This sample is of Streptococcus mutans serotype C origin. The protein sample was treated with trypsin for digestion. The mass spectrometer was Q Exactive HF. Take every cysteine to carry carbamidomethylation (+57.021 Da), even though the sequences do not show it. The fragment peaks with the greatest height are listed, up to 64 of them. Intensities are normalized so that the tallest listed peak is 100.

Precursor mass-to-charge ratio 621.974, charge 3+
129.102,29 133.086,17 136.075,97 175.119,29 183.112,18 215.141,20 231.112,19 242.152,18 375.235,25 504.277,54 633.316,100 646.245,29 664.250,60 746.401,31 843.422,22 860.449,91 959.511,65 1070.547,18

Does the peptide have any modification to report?
No, none to report.

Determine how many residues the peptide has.
16 residues in total.

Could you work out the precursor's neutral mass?
The neutral mass is 1862.900 Da, from (m/z − 1.00728) × 3.

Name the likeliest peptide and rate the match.
* QFSDGEIQVNIEESIR: 0.99

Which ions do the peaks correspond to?
175.119 y1; 375.235 y3; 504.277 y4; 633.316 y5; 746.401 y6; 860.449 y7; 959.511 y8; 664.250 b6; 843.422 y7-NH3; 1070.547 y9-NH3; 646.245 b6-H2O

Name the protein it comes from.
Ribose-phosphate pyrophosphokinase 1 (prs1, Q8DWM2), residues 36 to 51.

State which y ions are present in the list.
y1, y3, y4, y5, y6, y7 and y8.

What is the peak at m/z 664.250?
It is b6 at m/z 664.250: the first 6 residues (QFSDGE), charge 1+.